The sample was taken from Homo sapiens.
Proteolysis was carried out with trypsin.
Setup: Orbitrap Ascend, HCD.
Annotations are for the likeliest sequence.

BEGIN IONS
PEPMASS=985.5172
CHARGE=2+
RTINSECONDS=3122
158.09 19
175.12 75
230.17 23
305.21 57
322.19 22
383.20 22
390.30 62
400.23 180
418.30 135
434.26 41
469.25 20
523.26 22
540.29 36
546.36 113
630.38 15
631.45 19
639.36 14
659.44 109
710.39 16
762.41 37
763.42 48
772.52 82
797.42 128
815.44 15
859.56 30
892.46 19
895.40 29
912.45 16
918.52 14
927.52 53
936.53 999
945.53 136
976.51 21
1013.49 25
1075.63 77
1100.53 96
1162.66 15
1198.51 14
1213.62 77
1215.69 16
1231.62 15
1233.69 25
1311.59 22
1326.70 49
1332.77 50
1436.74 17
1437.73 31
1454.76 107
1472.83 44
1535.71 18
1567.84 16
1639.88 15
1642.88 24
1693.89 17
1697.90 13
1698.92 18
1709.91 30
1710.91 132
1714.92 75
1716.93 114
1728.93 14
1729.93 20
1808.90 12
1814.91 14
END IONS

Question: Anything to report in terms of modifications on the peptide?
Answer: Yes, as follows: a TMTpro tag on the N-terminus and phosphorylation on S12.

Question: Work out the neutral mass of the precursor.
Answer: Using (m/z − 1.00728) × 2, the mass is 1969.020 Da.

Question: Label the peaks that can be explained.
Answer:
158.09: y1-NH3
175.12: y1
305.21: whole tag
383.20: y3-NH3
390.30: a1
400.23: y3
418.30: b1
469.25: y4-H3PO4
540.29: y5-H3PO4
546.36: b2
631.45: a3
639.36: y6-H3PO4
659.44: b3
710.39: y7-H3PO4
772.52: b4
797.42: y8-H3PO4
859.56: b5
895.40: y8
912.45: y9-H3PO4
936.53: prec-H3PO4^2
976.51: prec-H2O^2
1013.49: y10-H3PO4
1075.63: b7
1100.53: y11-H3PO4
1162.66: b8
1198.51: y11
1213.62: y12-H3PO4
1215.69: b9-H2O
1233.69: b9
1311.59: y12
1326.70: y13-H3PO4
1332.77: b10
1454.76: y14-H3PO4
1472.83: b12-H3PO4
1535.71: y14-NH3

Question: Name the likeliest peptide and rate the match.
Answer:
* [TMTpro]-IQIISTDSAVAS[Phospho]PQR: 99%

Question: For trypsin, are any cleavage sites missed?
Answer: No.